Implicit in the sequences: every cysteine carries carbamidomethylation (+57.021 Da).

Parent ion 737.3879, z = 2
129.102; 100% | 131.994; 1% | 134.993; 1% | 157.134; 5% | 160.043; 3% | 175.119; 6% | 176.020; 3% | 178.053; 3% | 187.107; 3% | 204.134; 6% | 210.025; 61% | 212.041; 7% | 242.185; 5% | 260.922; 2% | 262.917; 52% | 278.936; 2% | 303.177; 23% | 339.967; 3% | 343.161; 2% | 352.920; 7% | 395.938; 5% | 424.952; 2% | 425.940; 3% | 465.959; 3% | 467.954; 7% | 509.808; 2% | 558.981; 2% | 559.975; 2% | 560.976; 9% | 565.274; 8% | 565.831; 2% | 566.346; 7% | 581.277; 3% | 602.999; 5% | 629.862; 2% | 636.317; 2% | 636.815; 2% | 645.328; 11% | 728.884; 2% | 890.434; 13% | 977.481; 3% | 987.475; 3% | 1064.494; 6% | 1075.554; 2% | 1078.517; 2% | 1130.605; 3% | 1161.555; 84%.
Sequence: ALKPSSPLDFDQR
Confidence: 99%
Mods: none
Elemental formula: C65H104N18O21
Monoisotopic mass: 1472.7623 Da
Error: -0.7 ppm
Matched intensity: 35%
Backbone bonds with an ion: 8 of 12
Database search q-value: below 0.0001
Source protein: Glycine--tRNA ligase beta subunit (glyS, Q9I7B8)
Protein positions: 546-558
Taxon: Pseudomonas aeruginosa
Order not fixed by the main ion series: A1-L2, P7-D9, F10-D11
Ion assignments: a2 157.13, y1 175.12, y2 303.18, y4 565.27, y10(2+) 581.28, y11-H2O(2+) 636.32, y11-NH3(2+) 636.82, y11(2+) 645.33, p-NH3(2+) 728.88, y7 890.43, y8 977.48, y9 1064.49, y10 1161.56

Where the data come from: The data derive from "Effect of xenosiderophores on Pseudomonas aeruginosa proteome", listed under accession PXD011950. Species of origin: Pseudomonas aeruginosa PAO1. Recorded for this sample: strain: PAO1; material: cell lysate; medium: iron-starvation medium. Peptides were produced with trypsin as the protease. MS used: Q Exactive.